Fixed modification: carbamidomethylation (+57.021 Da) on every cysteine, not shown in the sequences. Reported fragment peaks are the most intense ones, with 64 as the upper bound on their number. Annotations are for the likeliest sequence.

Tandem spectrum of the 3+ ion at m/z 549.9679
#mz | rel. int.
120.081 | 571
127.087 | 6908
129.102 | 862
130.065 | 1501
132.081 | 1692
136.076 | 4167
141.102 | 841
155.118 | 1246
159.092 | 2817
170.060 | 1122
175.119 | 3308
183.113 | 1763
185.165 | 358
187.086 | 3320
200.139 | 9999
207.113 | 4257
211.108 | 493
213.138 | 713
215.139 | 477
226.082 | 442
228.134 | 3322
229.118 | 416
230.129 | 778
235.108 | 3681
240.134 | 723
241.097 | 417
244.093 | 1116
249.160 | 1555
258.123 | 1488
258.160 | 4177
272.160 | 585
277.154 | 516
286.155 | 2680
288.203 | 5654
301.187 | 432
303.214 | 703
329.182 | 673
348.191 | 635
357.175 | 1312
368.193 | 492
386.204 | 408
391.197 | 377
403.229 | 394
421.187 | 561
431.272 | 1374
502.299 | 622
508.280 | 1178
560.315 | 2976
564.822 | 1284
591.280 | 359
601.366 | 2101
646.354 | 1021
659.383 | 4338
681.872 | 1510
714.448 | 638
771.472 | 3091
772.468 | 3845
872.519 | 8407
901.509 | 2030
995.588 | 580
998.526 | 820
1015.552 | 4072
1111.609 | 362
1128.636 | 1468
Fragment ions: y1 (175.119); y2 (303.214); y3 (431.272); y4 (560.315); y5 (659.383); y6 (772.468); y7 (901.509); y8 (1015.552); y8(2+) (508.280); y9 (1128.636); y9(2+) (564.822); y10(2+) (646.354); y11(2+) (681.872); b2 (286.155); y8-17 (998.526); y9-17 (1111.609); a2 (258.160); int AYL (348.191); int LNE (357.175); int YLN (391.197); int WAY (421.187); Imm-Y (136.076); Imm-W (159.092)
Peptide matches:
* VWAYLNELVEQKR 0.98
Calculated mass: 1646.8780 Da; Matched intensity: 39%; Backbone bonds with an ion: 11 of 12; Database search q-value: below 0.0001; Protein match: N-succinylarginine dihydrolase (astB, B6EQ59); Position in protein: 334-346; Residues the ladder does not order: V1-W2
Likely co-fragmented peptide: NITGIVVDLR [z=2] - b2 (228.134); y2 (288.203); b3 (329.182); b4 (386.204); y3 (403.229); y4 (502.299); y5 (601.366); y6 (714.448); y7 (771.472); y8 (872.519)

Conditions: The biological source of the sample is Aliivibrio salmonicida LFI1238. The digestion used trypsin. Which instrument and fragmentation? Q Exactive and HCD.